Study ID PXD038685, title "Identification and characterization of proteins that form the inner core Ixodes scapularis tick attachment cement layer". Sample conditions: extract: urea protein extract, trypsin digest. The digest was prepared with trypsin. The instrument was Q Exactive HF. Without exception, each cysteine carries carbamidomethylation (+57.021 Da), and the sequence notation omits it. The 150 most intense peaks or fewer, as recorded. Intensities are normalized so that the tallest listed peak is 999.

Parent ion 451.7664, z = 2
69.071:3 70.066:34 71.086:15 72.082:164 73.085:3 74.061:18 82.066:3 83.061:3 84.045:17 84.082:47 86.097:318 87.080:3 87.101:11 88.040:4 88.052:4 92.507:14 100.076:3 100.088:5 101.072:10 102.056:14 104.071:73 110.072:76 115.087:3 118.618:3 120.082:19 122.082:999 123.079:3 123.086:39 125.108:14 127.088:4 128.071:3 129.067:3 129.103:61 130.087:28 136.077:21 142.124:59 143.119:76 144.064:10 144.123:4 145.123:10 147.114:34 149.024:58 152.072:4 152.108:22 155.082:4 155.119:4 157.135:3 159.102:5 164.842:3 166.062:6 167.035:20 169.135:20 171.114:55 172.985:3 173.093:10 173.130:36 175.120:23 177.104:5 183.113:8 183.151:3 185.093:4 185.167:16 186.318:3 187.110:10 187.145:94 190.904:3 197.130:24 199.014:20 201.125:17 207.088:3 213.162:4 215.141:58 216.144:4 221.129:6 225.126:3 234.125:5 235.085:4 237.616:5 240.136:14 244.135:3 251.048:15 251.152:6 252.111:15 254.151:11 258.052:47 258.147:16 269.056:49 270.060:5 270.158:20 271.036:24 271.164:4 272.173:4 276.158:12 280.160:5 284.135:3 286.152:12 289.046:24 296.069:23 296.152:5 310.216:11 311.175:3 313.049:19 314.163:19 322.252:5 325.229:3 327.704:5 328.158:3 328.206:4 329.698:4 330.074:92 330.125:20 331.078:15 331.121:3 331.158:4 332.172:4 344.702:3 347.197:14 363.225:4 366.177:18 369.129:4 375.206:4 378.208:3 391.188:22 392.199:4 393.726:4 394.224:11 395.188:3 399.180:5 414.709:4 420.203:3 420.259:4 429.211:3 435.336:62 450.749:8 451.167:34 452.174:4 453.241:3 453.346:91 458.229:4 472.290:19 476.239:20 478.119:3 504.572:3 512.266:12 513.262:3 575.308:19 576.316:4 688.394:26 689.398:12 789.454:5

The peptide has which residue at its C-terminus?
Lysine, K.

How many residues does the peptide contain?
Residues: 8.

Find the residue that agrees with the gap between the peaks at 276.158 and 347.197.
The gap comes to 71.039. The residue that fits is alanine (A), residue mass 71.037.

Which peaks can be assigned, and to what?
y1 +K at 147.114 | y2 +E at 276.158 | y3 +A at 347.197 | y4 +E at 476.239 | y5 +V at 575.308 | y6 +L at 688.394 | y6²⁺ at 344.702 | b2 +LT at 215.141 | y1-H2O at 129.103 | y1-NH3 at 130.087 | y2-H2O at 258.147 | y4-H2O at 458.229 | b2-H2O at 197.130 | b3-H2O at 310.216 | a2 at 187.145 | immonium V at 72.082 | immonium T at 74.061 | immonium E-H2O at 84.045 | immonium K-NH3 at 84.082 | immonium L/I at 86.097 | immonium E at 102.056 | immonium V 13C at 73.085 | immonium L/I 13C at 87.101 | b2 13C at 216.144 | y5 13C at 576.316 | y6 13C at 689.398

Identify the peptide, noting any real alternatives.
* LTLVEAEK (99%)

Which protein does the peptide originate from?
Hemelipoglycoprotein, putative (IscW_ISCW012423, B7QGE2, Ixodes scapularis), residues 843 to 850.

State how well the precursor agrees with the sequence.
Error in ppm: +6.9 (calculated m/z 451.7633).

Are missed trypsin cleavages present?
Zero.

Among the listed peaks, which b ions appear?
b2.